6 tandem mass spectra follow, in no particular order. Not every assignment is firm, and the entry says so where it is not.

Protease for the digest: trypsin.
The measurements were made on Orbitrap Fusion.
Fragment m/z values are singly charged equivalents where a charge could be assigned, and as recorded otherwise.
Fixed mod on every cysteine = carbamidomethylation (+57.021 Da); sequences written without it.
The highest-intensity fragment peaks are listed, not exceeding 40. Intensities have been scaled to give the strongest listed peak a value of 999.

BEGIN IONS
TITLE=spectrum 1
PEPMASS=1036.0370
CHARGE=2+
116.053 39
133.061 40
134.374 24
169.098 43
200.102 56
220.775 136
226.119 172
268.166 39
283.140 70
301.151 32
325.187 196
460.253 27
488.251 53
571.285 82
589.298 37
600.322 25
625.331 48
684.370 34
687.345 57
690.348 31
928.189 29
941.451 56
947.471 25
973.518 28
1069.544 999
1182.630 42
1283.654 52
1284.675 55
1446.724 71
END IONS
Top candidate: AQTPQVYTIPPPREQMSK 90%
Calculated monoisotopic mass: 2070.0568 Da | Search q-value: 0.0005
Fragment matches: {"b2": 200.102, "int(PQ)": 226.119, "b3-H2O": 283.140, "b3": 301.151, "int(PQV)": 325.187, "int(PQVY)": 488.251, "int(PQVYT)": 589.298, "b6": 625.331, "y9": 1069.544, "y10": 1182.630, "y12": 1446.724}

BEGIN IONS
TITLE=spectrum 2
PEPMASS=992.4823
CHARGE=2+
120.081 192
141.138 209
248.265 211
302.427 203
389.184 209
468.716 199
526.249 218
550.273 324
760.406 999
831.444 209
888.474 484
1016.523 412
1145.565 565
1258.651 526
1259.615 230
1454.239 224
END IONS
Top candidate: AETGFGYIEQGAPLGNGFR 90%
Calculated monoisotopic mass: 1982.9486 Da | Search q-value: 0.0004
Fragment matches: {"Imm-F": 120.081, "y5": 550.273, "y7": 760.406, "y8": 831.444, "y10": 1016.523, "y11": 1145.565, "y12": 1258.651}

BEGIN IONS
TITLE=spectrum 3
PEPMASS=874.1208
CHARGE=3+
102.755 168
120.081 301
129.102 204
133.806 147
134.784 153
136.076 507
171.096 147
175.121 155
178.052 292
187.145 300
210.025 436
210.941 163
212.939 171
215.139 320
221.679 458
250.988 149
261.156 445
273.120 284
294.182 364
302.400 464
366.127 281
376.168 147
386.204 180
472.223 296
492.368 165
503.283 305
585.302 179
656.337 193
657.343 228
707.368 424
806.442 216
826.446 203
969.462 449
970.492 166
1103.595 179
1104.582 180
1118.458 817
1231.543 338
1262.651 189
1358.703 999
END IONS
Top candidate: REEAVAPSEPPVPSAEETLLTEIR 90%
Calculated monoisotopic mass: 2619.3392 Da | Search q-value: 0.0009
Fragment matches: {"y1": 175.121, "int(PPV)": 294.182, "b5": 585.302, "b6": 656.337, "y15^2": 826.446, "b9": 969.462, "y9": 1103.595, "b12": 1262.651, "y12": 1358.703}

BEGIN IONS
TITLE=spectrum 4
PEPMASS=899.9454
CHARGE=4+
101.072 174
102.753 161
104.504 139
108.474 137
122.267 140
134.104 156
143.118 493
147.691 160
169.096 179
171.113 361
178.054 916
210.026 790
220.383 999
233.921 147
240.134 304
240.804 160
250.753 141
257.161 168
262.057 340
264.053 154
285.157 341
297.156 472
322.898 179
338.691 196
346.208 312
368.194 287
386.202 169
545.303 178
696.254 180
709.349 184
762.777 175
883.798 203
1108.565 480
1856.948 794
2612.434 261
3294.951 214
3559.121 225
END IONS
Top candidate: AVNTEEDDKKDQPAAQPAQPLNQPHTIDAQAQK 60%
Fragment matches: {"Imm-Q": 101.072, "a2": 143.118, "b2": 171.113, "int(PAA)": 240.134, "a3": 257.161, "b3": 285.157, "int(QPA)": 297.156, "y3": 346.208, "b4-H2O": 368.194, "b4": 386.202, "y5": 545.303, "y10": 1108.565, "y17": 1856.948}

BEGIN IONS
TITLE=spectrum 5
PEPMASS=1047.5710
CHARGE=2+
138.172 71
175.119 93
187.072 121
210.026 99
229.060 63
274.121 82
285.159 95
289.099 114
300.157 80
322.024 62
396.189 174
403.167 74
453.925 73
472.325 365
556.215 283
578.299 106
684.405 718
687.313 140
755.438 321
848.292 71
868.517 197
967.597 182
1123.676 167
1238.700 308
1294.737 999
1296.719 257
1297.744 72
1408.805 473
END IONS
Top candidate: EGVQCLIGNGVVLAPDALLR 99%
Calculated monoisotopic mass: 2093.1303 Da | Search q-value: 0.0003
Fragment matches: {"y1": 175.119, "b2": 187.072, "int(CL)": 274.121, "int(QC)": 289.099, "int(DAL)": 300.157, "b4-H2O": 396.189, "y4": 472.325, "b5-H2O": 556.215, "y6": 684.405, "b6": 687.313, "y7": 755.438, "y8": 868.517, "y9": 967.597, "y11": 1123.676, "y13": 1294.737}

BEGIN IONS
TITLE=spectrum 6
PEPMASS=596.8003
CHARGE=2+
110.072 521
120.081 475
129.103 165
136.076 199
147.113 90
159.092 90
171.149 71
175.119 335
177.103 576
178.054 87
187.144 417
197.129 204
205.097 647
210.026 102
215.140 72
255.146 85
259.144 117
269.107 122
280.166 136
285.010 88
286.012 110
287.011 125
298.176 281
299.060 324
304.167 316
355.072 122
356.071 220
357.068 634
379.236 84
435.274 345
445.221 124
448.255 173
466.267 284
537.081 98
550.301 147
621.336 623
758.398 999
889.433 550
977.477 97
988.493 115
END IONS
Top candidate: GFVMHADFLR 99%
Calculated monoisotopic mass: 1191.5859 Da | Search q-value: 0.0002
Fragment matches: {"Imm-H": 110.072, "Imm-F": 120.081, "y1": 175.119, "a2": 177.103, "b2": 205.097, "int(MH)": 269.107, "b3": 304.167, "y3": 435.274, "y7^2": 445.221, "y4": 550.301, "y5": 621.336, "y6": 758.398, "y7": 889.433, "y8": 988.493}